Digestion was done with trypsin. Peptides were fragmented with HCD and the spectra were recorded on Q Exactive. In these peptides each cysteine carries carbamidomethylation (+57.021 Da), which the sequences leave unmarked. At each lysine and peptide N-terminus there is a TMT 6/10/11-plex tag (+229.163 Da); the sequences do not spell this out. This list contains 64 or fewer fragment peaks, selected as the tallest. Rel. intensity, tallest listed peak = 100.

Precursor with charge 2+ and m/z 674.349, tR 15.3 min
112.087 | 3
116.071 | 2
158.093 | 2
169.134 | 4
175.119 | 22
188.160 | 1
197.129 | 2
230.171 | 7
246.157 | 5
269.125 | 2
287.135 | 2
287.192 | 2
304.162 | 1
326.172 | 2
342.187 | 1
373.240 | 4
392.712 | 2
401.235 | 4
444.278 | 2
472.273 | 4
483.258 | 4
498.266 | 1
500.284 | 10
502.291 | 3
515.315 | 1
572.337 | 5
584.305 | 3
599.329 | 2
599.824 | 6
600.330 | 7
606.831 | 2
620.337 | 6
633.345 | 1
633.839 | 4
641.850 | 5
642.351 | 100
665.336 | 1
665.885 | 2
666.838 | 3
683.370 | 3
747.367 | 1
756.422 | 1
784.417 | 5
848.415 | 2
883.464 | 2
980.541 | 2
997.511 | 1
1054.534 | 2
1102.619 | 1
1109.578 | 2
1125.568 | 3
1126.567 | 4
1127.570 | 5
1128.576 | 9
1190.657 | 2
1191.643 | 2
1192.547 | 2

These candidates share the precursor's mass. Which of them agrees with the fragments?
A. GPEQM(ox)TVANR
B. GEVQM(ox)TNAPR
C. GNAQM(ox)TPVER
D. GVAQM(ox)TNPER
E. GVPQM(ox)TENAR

GNAQM(ox)TPVER, listed as C. Count the b and y ions that match: 2 for A, 2 for B, 9 for C, 3 for D and 3 for E.

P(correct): 99%
Fragment matches:
imm. R-NH3	112.087
y1-NH3	158.093
y1	175.119
cleaved tag	230.171
y2-NH3	287.135
b1	287.192
y2	304.162
int. PVE	326.172
a2	373.240
b2	401.235
a3	444.278
b3	472.273
y4-NH3	483.258
y4	500.284
a4	572.337
y5-NH3	584.305
b4	600.330
prec-CH4SO++	642.351
b5-CH4SO	683.370
b5	747.367
b6-CH4SO	784.417
b6	848.415
y8-CH4SO	883.464
b8-CH4SO	980.541
y9-CH4SO	997.511
b9-CH4SO	1109.578